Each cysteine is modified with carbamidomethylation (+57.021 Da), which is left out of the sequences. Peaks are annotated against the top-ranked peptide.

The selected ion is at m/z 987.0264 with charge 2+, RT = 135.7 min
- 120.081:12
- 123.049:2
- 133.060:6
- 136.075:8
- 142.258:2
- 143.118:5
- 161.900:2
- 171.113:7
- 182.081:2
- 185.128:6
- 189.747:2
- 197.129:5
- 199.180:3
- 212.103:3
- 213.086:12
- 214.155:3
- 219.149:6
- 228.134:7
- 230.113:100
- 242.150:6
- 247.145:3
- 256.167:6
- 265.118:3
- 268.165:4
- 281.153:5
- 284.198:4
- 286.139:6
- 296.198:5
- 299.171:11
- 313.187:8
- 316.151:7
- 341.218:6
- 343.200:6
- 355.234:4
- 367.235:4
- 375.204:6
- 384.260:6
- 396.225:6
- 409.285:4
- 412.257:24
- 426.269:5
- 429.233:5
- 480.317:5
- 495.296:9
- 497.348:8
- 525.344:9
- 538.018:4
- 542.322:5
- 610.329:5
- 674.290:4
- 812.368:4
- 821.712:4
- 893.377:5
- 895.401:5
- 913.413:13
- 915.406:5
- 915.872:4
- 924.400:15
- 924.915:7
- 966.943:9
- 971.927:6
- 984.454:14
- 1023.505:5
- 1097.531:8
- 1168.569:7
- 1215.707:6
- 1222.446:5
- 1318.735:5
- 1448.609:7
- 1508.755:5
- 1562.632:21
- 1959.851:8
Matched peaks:
ion	m/z
y1	182.081
y2	281.153
b2	185.128
b3	256.167
b4	355.234
b5	412.257
b6	525.344
b16	1508.755
a5	384.260
a6	497.348
Y immonium	136.075
Candidates:
1. AIAVGIPGIQVDGMDALAVY (high, 85%)
2. other (very low, 15%)
PTMs: none | Theoretical neutral mass: 1972.0339 Da | Bonds covered: 8 of 19 | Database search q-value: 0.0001 | Protein: Pyruvate dehydrogenase E1 component subunit alpha (pdhA, P60089) | Protein positions: 225-244 | Neutral mass: 1972.038 Da | Cleavage: one end was not made by the enzyme

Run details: Sample origin: Staphylococcus aureus. Proteins were digested with trypsin. Instrument | Orbitrap Fusion Lumos.